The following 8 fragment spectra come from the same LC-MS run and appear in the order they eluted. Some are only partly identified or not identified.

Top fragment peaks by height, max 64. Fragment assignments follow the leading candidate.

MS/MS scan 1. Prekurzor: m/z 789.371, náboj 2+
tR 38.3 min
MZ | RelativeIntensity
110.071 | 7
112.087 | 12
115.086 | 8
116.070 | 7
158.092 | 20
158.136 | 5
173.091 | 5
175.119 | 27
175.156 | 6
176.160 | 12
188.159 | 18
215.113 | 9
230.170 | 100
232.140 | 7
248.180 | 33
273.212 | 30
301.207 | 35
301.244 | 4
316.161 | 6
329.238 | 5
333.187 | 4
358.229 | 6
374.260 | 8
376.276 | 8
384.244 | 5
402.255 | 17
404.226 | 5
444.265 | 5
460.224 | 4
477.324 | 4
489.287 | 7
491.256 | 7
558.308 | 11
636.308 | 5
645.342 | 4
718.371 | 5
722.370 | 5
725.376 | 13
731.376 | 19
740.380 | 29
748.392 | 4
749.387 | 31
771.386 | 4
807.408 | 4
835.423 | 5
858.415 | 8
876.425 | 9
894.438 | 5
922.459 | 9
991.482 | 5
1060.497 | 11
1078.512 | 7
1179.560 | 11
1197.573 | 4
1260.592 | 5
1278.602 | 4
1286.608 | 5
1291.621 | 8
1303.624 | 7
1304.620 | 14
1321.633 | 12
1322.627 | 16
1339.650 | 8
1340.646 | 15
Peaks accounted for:
175.119	y1 +R
232.140	y2 +G
333.187	y3 +T
404.226	y4 +A
491.256	y5 +S
748.392	y8 +GSL
835.423	y9 +S
922.459	y10 +S
301.207	b1 +(+229.16)-A
402.255	b2 +T
489.287	b3 +S
158.092	y1-NH3
215.113	y2-NH3
316.161	y3-NH3
991.482	y11-H3PO4
1078.512	y12-H3PO4
1179.560	y13-H3PO4
384.244	b2-H2O
558.308	b4-H3PO4
645.342	b5-H3PO4
876.425	b8-H3PO4
273.212	a1
374.260	a2
740.380	precursor-H3PO4++
173.091	internal AT
112.087	imm. R-NH3
230.170	whole tag
ID: (+229.16)-ATSS(+79.97)SSGSLSATGR
Confidence in the match: probable, 95%
Elemental formula: C56[13C]4H106N18[15N]O28P | Calculated mass: 1576.7297 Da | Share of listed intensity explained: 54% | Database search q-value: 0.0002 | Species: Homo sapiens | Observed mass: 1576.727 Da

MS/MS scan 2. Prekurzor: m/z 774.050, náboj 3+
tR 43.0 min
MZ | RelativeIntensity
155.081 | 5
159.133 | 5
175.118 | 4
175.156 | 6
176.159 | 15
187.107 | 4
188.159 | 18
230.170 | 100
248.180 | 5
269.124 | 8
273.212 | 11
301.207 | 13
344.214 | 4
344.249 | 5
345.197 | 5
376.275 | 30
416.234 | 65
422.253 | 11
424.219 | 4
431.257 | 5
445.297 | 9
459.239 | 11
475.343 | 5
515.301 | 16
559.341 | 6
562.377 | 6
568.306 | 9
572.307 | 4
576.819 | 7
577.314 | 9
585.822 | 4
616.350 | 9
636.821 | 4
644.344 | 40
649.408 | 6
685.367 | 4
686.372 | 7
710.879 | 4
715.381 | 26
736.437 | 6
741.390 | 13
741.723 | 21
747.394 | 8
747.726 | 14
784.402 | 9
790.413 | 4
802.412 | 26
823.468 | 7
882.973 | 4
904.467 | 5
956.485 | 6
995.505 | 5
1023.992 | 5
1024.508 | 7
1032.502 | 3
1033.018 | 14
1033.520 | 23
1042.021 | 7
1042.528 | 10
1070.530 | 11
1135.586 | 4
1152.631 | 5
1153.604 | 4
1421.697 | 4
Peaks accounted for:
376.275	y1 +K(+229.16)
301.207	b1 +(+229.16)-A
416.234	b2 +D
515.301	b3 +V
644.344	b4 +E
715.381	b5 +A
802.412	b6 +S
956.485	b8 +PG
1070.530	b9 +N
445.297	y2-H3PO4
559.341	y3-H3PO4
422.253	y5-H3PO4++
1152.631	y8-H3PO4
576.819	y8-H3PO4++
710.879	y11-H3PO4++
784.402	b6-H2O
273.212	a1
616.350	a4
1042.528	a9
741.390	precursor-H3PO4+++
155.081	internal PG
269.124	internal PGN
230.170	whole tag
741.723	precursor-H3PO4+++ 13C
ID: (+229.16)-ADVEASPGNPPDRQNS(+79.97)K(+229.16)
Confidence in the match: secure, 99%
Elemental formula: C88[13C]8H157N26[15N]2O36P | Calculated mass: 2319.1262 Da | Share of listed intensity explained: 63% | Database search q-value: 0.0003 | Species: Homo sapiens | Observed mass: 2319.128 Da

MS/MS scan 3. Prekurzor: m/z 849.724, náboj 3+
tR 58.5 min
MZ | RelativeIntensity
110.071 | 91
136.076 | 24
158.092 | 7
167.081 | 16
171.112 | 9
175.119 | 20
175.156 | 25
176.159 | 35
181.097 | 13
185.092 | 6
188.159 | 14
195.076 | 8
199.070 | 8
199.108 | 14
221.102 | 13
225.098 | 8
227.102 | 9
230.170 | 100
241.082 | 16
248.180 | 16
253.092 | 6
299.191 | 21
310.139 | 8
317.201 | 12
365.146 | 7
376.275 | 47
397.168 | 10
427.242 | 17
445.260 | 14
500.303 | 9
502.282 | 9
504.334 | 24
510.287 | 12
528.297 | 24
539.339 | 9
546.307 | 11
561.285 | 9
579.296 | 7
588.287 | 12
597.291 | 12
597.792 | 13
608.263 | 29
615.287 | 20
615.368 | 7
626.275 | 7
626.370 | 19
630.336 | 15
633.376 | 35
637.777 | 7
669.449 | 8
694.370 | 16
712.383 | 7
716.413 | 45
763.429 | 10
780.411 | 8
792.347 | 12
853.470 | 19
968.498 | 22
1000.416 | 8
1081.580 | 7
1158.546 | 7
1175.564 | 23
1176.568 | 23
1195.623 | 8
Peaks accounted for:
376.275	y1 +K(+229.16)
504.334	y2 +Q
633.376	y3 +E
780.411	y4 +M(+15.99)
317.201	b1 +(+229.16)-S
445.260	b2 +Q
626.275	b3 +T(+79.97)
615.368	y3-H2O
716.413	y4-CH4SO
853.470	y5-CH4SO
968.498	y6-CH4SO
1081.580	y7-CH4SO
1195.623	y8-CH4SO
528.297	b3-H3PO4
608.263	b3-H2O
712.383	b5-H3PO4
792.347	b5-H2O
110.071	imm. H
230.170	whole tag
ID: (+229.16)-SQT(+79.97)PSPS(+79.97)TLNIDHM(+15.99)EQK(+229.16)
Confidence in the match: outside chance, 25%
Other candidates: (+229.16)-SQT(+79.97)PS(+79.97)PSTLNIDHM(+15.99)EQK(+229.16), outside chance, 20%; (+229.16)-SQT(+79.97)PSPST(+79.97)LNIDHM(+15.99)EQK(+229.16), outside chance, 20%; (+229.16)-S(+79.97)QTPSPS(+79.97)TLNIDHM(+15.99)EQK(+229.16), outside chance, 10%; anything else, outside chance, 25%
The fragments leave the site open.
Observed mass: 2546.150 Da

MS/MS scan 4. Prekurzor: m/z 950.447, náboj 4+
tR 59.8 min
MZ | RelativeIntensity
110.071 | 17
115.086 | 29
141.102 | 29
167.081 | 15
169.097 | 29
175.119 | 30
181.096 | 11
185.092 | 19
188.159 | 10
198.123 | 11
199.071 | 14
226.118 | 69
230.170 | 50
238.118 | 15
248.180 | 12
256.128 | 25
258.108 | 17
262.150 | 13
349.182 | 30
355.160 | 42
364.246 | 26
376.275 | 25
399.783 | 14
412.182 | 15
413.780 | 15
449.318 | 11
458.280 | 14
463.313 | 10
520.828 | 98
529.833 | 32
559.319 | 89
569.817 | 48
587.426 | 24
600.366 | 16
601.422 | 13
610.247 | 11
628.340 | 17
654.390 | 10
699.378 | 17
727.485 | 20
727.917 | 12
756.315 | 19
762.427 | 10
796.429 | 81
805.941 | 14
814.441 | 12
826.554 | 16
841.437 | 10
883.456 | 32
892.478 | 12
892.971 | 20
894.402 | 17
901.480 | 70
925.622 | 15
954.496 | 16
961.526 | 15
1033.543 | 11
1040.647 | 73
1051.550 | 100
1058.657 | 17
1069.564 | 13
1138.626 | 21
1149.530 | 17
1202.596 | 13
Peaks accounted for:
175.119	y1 +R
262.150	y2 +S
349.182	y3 +S
559.319	y5 +PL
894.402	y8 +PAS(+79.97)
1149.530	y11 +PAS
587.426	b1 +(+229.16)-K(+229.16)
1138.626	b6
569.817	b6++
628.340	y6-H3PO4
699.378	y7-H3PO4
796.429	y8-H3PO4
883.456	y9-H3PO4
954.496	y10-H3PO4
1051.550	y11-H3PO4
727.485	b3-H3PO4
364.246	b3-H3PO4++
826.554	b4-H3PO4
413.780	b4-H3PO4++
925.622	b5-H3PO4
463.313	b5-H3PO4++
1040.647	b6-H3PO4
520.828	b6-H3PO4++
727.917	b10-H3PO4++
141.102	internal PA-CO
167.081	internal PS-H2O
169.097	internal PA
185.092	internal PS
198.123	internal PQ-CO
226.118	internal PQ
238.118	internal SPA-H2O
256.128	internal SPA
258.108	internal QE
355.160	internal PQE
412.182	internal PQEG
230.170	whole tag
ID: (+229.16)-K(+229.16)AS(+79.97)VVDPSTESSPAPQEGSEQPASPAS(+79.97)PLSSR
Confidence in the match: probable, 90%
Elemental formula: C148[13C]8H256N40[15N]2O63P2 | Calculated mass: 3797.7804 Da | Share of listed intensity explained: 71% | Species: Homo sapiens | Observed mass: 3797.759 Da

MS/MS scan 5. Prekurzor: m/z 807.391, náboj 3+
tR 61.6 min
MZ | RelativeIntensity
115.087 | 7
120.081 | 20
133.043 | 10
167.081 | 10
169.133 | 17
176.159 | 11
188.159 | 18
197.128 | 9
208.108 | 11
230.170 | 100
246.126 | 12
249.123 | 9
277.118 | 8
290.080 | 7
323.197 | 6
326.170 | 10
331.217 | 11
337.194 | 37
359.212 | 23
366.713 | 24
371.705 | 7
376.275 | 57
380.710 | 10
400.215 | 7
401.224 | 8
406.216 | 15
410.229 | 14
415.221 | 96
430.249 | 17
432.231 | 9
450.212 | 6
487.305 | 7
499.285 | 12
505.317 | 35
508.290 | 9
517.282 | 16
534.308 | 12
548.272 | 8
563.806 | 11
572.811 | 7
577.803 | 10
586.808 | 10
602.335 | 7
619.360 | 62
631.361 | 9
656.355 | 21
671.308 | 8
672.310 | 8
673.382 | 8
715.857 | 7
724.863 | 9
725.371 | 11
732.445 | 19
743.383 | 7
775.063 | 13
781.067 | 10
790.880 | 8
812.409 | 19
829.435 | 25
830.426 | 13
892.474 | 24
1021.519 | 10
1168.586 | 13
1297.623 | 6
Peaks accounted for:
376.275	y1 +K(+229.16)
505.317	y2 +E
619.360	y3 +N
732.445	y4 +I
892.474	y5 +C(+57.02)
1021.519	y6 +E
1168.586	y7 +F
1297.623	y8 +E
359.212	b1 +(+229.16)-E
430.249	b2 +A
517.282	b3 +S
673.382	b4 +R
337.194	b4++
380.710	b5++ +S
487.305	y2-H2O
602.335	y3-NH3
656.355	b4-NH3
743.383	b5-NH3
371.705	b5-H2O++
829.435	b6-H3PO4
415.221	b6-H3PO4++
577.803	b9-H3PO4++
715.857	b11-H3PO4++
331.217	a1
169.133	internal PV-CO
197.128	internal PV
249.123	internal EF-CO
277.118	internal EF
290.080	internal EC(+57.02)
326.170	internal PVE
120.081	imm. F
133.043	imm. C(cam)
230.170	whole tag
ID: (+229.16)-EASRSS(+79.97)PVEFEC(+57.02)INEK(+229.16)
Confidence in the match: probable, 95%
Other candidates: (+229.16)-EASRS(+79.97)SPVEFEC(+57.02)INEK(+229.16), outside chance, 5%
The fragments leave the site open.
Elemental formula: C94[13C]8H165N24[15N]2O37PS | Calculated mass: 2419.1496 Da | Share of listed intensity explained: 69% | Species: Homo sapiens | Observed mass: 2419.151 Da

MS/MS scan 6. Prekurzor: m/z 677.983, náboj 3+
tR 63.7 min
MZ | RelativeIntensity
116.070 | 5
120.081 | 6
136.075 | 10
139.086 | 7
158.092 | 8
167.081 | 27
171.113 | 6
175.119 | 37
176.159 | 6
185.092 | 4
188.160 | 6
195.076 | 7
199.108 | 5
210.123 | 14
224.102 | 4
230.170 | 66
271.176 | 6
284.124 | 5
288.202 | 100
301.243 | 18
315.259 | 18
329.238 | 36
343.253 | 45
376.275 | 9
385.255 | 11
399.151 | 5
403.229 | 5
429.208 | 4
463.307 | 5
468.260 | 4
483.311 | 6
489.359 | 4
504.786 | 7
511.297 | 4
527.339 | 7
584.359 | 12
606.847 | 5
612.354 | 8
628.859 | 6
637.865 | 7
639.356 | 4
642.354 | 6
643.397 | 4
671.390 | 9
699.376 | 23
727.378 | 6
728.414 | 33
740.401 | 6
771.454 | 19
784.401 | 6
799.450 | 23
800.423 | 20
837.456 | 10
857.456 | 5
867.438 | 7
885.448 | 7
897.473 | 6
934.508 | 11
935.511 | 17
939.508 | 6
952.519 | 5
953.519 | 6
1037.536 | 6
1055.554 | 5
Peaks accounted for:
175.119	y1 +R
288.202	y2 +I
403.229	y3 +D
343.253	b1 +(+229.16)-L
527.339	b3 +PS
584.359	b4 +G
671.390	b5 +S
728.414	b6 +G
799.450	b7 +A
158.092	y1-NH3
271.176	y2-NH3
642.354	y6-H3PO4
699.376	y7-H3PO4
800.423	y8-H3PO4
897.473	y9-H3PO4
939.508	b9-H3PO4
315.259	a1
643.397	a5
771.454	a7
167.081	internal PS-H2O
171.113	internal AV
185.092	internal PS
199.108	internal PT
230.170	whole tag
ID: (+229.16)-LPSGSGAAS(+79.97)PTGS(+79.97)AVDIR
Confidence in the match: secure, 98%
Elemental formula: C76[13C]4H137N22[15N]O34P2 | Calculated mass: 2030.9278 Da | Share of listed intensity explained: 61% | Species: Homo sapiens | Observed mass: 2030.927 Da

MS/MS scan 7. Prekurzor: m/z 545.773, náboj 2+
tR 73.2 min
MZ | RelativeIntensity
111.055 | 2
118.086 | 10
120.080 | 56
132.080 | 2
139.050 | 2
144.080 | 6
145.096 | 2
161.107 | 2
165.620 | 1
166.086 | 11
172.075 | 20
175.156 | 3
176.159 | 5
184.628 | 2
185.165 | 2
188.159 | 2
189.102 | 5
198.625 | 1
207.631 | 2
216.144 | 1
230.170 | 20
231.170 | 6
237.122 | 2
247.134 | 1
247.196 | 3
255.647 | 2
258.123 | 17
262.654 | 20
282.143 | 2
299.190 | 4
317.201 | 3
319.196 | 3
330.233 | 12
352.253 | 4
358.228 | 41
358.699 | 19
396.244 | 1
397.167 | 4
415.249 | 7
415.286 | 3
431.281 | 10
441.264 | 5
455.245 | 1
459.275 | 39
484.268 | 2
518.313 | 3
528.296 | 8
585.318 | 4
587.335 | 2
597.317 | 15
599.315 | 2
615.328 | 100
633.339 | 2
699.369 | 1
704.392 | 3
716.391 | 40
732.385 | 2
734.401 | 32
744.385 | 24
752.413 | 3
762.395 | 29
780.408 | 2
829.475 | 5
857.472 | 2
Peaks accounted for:
118.086	y1 +V
231.170	y2 +L
358.228	b1 +(+229.16)-Q
459.275	b2 +T
441.264	b2-H2O
528.296	b3-H2O
615.328	b4-H3PO4
762.395	b5-H3PO4
330.233	a1
431.281	a2
518.313	a3
120.080	imm. F
230.170	whole tag
ID: (+229.16)-QTSS(+79.97)FLV
Confidence in the match: probable, 90%
Other candidates: (+229.16)-QTS(+79.97)SFLV, outside chance, 10%
The fragments leave the site open.
Elemental formula: C43[13C]4H77N9[15N]O17P | Calculated mass: 1089.5310 Da | Share of listed intensity explained: 52% | Species: Homo sapiens | Observed mass: 1089.531 Da

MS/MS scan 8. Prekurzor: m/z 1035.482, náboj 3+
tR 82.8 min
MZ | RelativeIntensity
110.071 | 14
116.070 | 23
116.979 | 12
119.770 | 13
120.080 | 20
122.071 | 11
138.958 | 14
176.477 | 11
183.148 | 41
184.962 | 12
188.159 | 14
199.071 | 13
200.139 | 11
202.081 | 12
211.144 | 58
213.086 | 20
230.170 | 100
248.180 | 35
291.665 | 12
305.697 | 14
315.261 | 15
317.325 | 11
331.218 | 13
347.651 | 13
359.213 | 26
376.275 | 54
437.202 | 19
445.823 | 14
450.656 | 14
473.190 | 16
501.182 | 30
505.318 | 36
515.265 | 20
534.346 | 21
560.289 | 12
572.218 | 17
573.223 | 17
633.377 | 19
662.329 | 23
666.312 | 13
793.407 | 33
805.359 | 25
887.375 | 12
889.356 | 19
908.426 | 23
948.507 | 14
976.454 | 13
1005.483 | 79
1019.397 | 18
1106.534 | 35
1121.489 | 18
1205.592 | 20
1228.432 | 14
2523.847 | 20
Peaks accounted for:
376.275	y1 +K(+229.16)
505.318	y2 +E
633.377	y3 +Q
793.407	y4 +C(+57.02)
908.426	y5 +D
1005.483	y6 +P
1106.534	y7 +T
1205.592	y8 +V
359.213	b1 +(+229.16)-E
889.356	b5
515.265	b3-H3PO4
662.329	b4-H3PO4
1121.489	b8-H3PO4
331.218	a1
120.080	imm. F
230.170	whole tag
ID: (+229.16)-ESS(+79.97)FEESNIEDPLIVTPDC(+57.02)QEK(+229.16)
Confidence in the match: favoured, 65%
Other candidates: (+229.16)-ES(+79.97)SFEESNIEDPLIVTPDC(+57.02)QEK(+229.16), outside chance, 30%
The fragments leave the site open.
Species: Homo sapiens | Observed mass: 3103.424 Da

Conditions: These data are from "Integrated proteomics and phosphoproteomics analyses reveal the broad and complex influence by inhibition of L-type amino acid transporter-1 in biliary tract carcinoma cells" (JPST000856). The sample is from Homo sapiens. Sample details: strain: KKU-100; material: biliary tract cancer cells; extract: IMAC phosphopeptide enrichment. Digest: trypsin. MS instrument: Q Exactive.